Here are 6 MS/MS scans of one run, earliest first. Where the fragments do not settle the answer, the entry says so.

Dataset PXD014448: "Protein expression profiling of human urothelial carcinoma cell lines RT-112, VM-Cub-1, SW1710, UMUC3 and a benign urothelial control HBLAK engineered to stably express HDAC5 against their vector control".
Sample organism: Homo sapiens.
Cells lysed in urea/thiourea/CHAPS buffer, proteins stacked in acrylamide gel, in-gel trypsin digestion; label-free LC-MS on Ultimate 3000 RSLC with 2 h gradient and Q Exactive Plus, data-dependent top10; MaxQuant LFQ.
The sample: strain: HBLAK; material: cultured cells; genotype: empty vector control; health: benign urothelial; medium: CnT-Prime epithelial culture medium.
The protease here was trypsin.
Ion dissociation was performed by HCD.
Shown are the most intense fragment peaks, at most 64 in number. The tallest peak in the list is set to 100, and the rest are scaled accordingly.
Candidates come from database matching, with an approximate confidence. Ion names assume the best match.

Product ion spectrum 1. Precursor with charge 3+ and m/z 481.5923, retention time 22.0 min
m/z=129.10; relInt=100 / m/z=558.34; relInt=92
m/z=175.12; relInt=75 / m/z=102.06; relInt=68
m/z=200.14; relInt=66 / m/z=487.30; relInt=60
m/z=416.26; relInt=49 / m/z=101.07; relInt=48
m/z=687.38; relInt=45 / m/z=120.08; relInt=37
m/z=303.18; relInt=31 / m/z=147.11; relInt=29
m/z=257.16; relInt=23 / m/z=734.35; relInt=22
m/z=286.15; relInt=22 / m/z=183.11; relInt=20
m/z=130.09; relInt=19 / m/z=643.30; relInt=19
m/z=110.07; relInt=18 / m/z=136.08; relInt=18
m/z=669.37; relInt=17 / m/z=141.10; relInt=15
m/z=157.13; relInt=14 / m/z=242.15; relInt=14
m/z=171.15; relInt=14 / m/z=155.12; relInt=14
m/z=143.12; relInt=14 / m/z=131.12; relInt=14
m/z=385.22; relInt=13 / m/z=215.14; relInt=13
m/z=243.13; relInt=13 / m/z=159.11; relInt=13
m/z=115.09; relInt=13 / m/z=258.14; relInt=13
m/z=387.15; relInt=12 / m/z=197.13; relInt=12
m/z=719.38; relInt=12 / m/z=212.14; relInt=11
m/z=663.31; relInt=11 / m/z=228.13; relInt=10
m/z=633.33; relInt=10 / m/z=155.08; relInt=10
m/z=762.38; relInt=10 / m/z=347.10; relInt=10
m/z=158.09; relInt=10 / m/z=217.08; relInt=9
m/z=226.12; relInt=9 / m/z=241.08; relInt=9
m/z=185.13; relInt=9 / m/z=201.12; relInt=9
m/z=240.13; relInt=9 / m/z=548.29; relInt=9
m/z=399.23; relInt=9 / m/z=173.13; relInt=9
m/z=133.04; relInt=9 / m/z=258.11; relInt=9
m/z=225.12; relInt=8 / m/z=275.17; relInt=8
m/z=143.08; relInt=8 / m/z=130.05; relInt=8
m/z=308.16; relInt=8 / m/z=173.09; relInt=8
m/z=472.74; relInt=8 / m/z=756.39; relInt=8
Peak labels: 175.12 = y1 +R, 303.18 = y2 +Q, 416.26 = y3 +L, 487.30 = y4 +A, 558.34 = y5 +A, 687.38 = y6 +E, 257.16 = b2 +(cam)-AK, 385.22 = b3 +Q, 643.30 = b5 +EE, 756.39 = b6 +L, 158.09 = y1-NH3, 286.15 = y2-NH3, 399.23 = y3-NH3, 669.37 = y6-H2O, 240.13 = b2-NH3, 120.08 = b2-H2O++, 101.07 = a1, 115.09 = int(AA-CO), 143.08 = int(AA), 157.13 = int(AL-CO), 185.13 = int(AL), 215.14 = int(EL-CO), 242.15 = int(LQ), 243.13 = int(EL), 258.11 = int(QE), 387.15 = int(QEE), 102.06 = imm(E)
Peptide call: (cam)-AKQEELEAALQR
Match confidence: 0.60
Could also be: AK(cam)QEELEAALQR (0.10); anything else (0.30)
The peaks do not settle the modification site.

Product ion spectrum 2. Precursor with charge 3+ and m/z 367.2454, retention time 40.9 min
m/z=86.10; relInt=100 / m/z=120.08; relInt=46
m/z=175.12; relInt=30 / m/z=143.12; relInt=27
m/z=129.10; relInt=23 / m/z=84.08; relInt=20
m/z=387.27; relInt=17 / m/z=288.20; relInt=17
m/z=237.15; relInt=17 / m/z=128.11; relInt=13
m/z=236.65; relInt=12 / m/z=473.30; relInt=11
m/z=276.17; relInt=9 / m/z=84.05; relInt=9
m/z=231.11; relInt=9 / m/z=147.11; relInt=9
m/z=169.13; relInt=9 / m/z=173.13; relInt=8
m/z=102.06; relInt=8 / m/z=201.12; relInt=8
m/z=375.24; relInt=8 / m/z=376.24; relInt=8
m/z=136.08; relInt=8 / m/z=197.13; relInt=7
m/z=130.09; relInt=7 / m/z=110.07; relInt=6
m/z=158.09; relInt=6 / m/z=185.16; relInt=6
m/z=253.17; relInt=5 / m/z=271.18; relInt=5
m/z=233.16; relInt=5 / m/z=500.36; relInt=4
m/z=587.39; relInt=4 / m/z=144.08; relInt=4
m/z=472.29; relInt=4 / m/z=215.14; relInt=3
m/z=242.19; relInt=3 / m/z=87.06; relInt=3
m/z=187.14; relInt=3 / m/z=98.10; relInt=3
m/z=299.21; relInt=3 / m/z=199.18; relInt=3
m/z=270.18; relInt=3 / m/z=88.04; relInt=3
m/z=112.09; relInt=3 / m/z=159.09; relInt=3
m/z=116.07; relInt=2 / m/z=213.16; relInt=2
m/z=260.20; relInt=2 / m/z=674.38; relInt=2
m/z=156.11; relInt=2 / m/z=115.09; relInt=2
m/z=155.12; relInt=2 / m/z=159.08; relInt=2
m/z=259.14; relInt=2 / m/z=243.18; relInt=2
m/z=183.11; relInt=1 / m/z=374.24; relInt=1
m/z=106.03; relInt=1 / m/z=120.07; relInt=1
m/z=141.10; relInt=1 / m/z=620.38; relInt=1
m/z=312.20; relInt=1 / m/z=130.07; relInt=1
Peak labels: 175.12 = y1 +R, 288.20 = y2 +I, 387.27 = y3 +V, 500.36 = y4 +L, 587.39 = y5 +S, 299.21 = b2 +(cam)-LK, 158.09 = y1-NH3, 271.18 = y2-NH3, 141.10 = b2-H2O++, 143.12 = a1, 84.08 = imm(K-NH3), 86.10 = imm(L/I), 112.09 = imm(R-NH3)
Peptide call: (cam)-LKTISLVIR
Match confidence: 0.50
Could also be: LK(cam)TISLVIR (0.15); anything else (0.35)
The peaks do not settle the modification site.

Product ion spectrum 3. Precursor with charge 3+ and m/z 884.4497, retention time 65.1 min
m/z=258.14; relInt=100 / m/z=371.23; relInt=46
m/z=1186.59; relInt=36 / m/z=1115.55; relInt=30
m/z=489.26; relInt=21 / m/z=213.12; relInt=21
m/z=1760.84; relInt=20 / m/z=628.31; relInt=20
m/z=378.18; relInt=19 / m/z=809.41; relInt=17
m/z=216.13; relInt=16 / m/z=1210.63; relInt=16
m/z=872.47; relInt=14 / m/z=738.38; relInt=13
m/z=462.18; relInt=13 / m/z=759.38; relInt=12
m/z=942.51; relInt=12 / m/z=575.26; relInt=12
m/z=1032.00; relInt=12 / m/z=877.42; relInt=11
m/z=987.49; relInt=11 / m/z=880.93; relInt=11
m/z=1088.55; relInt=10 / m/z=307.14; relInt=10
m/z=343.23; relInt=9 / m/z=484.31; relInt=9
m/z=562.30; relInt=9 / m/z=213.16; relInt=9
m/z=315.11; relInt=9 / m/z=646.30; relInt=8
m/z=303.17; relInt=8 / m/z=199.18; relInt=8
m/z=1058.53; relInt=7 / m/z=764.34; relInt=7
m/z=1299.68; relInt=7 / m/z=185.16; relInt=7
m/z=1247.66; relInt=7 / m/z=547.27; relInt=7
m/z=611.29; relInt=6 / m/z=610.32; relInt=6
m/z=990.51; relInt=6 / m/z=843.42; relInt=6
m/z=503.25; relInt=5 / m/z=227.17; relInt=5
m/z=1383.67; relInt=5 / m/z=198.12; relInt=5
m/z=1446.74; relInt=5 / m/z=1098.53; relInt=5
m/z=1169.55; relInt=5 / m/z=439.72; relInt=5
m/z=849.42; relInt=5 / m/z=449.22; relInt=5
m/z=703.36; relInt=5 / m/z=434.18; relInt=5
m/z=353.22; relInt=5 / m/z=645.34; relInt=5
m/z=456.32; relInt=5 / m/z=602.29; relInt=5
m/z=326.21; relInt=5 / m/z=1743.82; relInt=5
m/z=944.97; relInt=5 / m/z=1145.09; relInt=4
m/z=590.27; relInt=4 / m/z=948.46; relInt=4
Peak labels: 307.14 = y2 +C(cam)K, 378.18 = y3 +A, 449.22 = y4 +A, 562.30 = y5 +L, 258.14 = b3 +SAV, 371.23 = b4 +L, 484.31 = b5 +I, 1032.00 = y19-H2O++, 353.22 = b4-H2O, 343.23 = a4, 456.32 = a5, 303.17 = int(SSK), 462.18 = int(PGC(cam)F), 575.26 = int(PGC(cam)FI), 646.30 = int(PGC(cam)FIA)
Peptide call: SAVLISSKPGC(cam)FIAGADINM(cam)LAAC(cam)K
Match confidence: 0.30
Could also be: SAVLISSKPGC(cam)FIAGAD(cam)INMLAAC(cam)K (0.05); anything else (0.65)
The peaks do not settle the modification site.

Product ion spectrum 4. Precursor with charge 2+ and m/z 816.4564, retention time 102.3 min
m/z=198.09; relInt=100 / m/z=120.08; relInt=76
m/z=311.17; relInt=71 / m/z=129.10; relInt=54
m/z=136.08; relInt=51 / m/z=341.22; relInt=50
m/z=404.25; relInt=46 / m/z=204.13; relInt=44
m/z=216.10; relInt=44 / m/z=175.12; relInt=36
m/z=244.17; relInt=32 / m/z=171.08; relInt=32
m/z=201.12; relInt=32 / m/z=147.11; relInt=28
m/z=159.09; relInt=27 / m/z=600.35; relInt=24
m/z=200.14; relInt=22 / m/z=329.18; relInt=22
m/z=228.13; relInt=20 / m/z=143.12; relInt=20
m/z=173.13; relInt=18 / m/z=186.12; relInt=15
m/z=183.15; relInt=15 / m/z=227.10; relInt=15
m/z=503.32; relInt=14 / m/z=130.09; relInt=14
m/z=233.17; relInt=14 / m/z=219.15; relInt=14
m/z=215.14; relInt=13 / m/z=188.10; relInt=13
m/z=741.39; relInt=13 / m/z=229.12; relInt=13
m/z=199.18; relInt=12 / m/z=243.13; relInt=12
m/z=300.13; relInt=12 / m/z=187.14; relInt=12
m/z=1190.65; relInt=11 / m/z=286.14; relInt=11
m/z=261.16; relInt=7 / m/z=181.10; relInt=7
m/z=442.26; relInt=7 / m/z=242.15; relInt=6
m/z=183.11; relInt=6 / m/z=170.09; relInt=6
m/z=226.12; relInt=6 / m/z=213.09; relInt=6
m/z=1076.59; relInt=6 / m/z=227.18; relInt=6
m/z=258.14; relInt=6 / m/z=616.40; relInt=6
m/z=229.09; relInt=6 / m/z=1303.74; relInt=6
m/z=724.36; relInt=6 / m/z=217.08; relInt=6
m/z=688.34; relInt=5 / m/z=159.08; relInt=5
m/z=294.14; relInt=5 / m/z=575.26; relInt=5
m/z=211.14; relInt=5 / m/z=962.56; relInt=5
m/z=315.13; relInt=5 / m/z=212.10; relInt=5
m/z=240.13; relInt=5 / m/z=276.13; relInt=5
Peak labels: 147.11 = y1 +K, 204.13 = y2 +G, 404.25 = y4 +SI, 503.32 = y5 +V, 616.40 = y6 +L, 962.56 = y9 +AFQ, 1190.65 = y11 +NN, 1303.74 = y12 +I, 216.10 = b2 +(cam)-AS, 329.18 = b3 +L, 442.26 = b4 +I, 741.39 = b7 +NNA, 129.10 = y1-H2O, 130.09 = y1-NH3, 186.12 = y2-H2O, 198.09 = b2-H2O, 311.17 = b3-H2O, 724.36 = b7-NH3, 188.10 = a2, 173.13 = int(SL-CO), 183.11 = int(SL-H2O), 199.18 = int(LI-CO), 200.14 = int(IN-CO), 201.12 = int(SL), 227.18 = int(LI), 228.13 = int(IN), 229.09 = int(NN), 240.13 = int(SIG-H2O), 242.15 = int(QL), 258.14 = int(SIG), 276.13 = int(FQ), 300.13 = int(NNA), 341.22 = int(LIN), 120.08 = imm(F)
Peptide call: (cam)-ASLINNAFQLVSIGK
Match confidence: 0.75
Could also be: anything else (0.25)

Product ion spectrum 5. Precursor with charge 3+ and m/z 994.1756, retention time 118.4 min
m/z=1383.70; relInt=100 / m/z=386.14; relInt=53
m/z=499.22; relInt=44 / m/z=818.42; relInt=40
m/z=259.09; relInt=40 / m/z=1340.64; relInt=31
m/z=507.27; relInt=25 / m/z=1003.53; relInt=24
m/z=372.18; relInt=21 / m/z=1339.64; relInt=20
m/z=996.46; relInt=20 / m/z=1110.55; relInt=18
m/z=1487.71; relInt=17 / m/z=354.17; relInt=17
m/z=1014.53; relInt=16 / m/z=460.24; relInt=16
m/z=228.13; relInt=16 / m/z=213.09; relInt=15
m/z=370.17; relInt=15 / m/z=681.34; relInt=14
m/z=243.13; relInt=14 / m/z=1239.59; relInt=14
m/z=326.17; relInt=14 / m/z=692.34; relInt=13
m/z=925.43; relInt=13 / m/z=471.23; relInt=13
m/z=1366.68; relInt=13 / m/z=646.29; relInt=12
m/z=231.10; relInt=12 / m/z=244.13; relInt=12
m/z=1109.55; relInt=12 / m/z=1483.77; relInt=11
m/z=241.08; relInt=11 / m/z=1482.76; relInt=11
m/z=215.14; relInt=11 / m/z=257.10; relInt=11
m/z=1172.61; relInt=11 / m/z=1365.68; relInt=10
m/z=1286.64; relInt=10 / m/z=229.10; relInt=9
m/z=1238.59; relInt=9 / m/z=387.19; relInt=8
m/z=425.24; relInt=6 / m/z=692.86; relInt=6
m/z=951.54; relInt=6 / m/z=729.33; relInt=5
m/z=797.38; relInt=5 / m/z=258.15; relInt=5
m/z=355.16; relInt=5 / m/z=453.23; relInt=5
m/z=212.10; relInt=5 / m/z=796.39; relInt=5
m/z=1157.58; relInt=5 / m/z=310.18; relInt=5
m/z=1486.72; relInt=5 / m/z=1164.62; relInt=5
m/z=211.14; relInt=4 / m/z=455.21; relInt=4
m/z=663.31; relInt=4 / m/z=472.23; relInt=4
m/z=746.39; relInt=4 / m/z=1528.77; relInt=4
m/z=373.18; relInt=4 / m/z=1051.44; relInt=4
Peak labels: no ion series assigned
Peptide call: no confident match

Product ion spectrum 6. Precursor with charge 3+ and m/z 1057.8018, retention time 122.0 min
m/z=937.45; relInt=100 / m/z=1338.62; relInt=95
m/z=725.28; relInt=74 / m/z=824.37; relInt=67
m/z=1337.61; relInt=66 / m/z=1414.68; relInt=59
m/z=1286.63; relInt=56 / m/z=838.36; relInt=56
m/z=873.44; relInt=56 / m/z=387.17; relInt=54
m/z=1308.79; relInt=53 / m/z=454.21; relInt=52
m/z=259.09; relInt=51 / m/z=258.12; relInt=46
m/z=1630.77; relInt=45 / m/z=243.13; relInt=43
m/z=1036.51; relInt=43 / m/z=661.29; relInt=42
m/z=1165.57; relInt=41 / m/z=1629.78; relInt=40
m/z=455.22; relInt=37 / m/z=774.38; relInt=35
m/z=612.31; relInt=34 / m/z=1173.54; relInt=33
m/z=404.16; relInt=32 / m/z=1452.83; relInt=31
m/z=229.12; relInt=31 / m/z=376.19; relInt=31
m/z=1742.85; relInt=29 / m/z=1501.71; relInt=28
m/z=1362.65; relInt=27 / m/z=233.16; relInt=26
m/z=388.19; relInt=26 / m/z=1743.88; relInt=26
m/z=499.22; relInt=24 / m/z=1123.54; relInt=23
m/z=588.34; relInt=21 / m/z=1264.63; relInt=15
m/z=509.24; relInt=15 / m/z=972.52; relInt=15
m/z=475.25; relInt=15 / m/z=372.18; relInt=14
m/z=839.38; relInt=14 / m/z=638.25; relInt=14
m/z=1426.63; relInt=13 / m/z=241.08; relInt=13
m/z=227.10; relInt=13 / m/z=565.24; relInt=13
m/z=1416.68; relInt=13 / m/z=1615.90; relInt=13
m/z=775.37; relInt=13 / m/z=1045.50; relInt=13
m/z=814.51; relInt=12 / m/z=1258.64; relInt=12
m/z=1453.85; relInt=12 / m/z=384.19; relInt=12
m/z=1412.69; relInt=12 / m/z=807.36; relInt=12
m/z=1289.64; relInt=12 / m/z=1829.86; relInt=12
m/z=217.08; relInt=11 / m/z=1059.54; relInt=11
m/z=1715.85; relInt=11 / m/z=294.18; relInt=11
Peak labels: 294.18 = y2 +FK, 454.21 = y3 +C(cam), 824.37 = y6 +NQQ, 937.45 = y7 +L, 1036.51 = y8 +V, 1165.57 = y9 +E, 1264.63 = y10 +V, 565.24 = y4-NH3, 807.36 = y6-NH3, 384.19 = b5-H2O, 455.22 = b6-H2O
Peptide call: SVTGGAWYSDQ(deam)DFESEFVEVLNQQC(cam)FK
Match confidence: 0.50
Could also be: SVTGGAWYSDQDFESEFVEVLNQQC(cam)FK at M+1 (0.40)
Either deamidation, or the instrument picked a heavier isotope.